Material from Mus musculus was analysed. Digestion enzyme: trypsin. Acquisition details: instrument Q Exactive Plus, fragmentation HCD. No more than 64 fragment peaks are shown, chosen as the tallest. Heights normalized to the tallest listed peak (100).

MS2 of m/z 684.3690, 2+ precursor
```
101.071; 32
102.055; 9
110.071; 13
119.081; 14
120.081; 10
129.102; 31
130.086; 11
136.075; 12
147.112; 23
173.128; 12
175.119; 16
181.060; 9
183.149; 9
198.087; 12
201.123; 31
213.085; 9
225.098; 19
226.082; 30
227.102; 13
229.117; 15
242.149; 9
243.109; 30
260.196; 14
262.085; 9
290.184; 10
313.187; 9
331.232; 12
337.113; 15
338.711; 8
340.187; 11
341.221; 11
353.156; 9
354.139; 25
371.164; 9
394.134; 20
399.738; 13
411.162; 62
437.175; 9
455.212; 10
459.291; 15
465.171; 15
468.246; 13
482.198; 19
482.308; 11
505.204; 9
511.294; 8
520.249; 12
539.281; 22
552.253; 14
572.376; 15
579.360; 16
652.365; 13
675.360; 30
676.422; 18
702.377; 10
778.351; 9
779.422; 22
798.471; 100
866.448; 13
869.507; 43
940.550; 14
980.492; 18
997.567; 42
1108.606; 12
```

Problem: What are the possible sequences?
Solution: QNQGAAPEIQALK
Confidence: 0.99

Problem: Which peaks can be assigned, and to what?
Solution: 147.11 -> y1, 260.20 -> y2, 331.23 -> y3, 459.29 -> y4, 572.38 -> y5, 798.47 -> y7, 399.74 -> y7^2, 869.51 -> y8, 940.55 -> y9, 997.57 -> y10, 243.11 -> b2, 371.16 -> b3, 129.10 -> y1-18, 130.09 -> y1-17, 1108.61 -> y11-17, 225.10 -> b2-18, 226.08 -> b2-17, 353.16 -> b3-18, 354.14 -> b3-17, 411.16 -> b4-17, 482.20 -> b5-17, 552.25 -> b6-18, 778.35 -> b8-18, 101.07 -> a1, 675.36 -> p-18^2, 227.10 -> internal-PE, 242.15 -> internal-IQ, 313.19 -> internal-IQA, 340.19 -> internal-PEI, 468.25 -> internal-PEIQ, 539.28 -> internal-PEIQA, 652.37 -> internal-PEIQAL, 102.06 -> Imm-E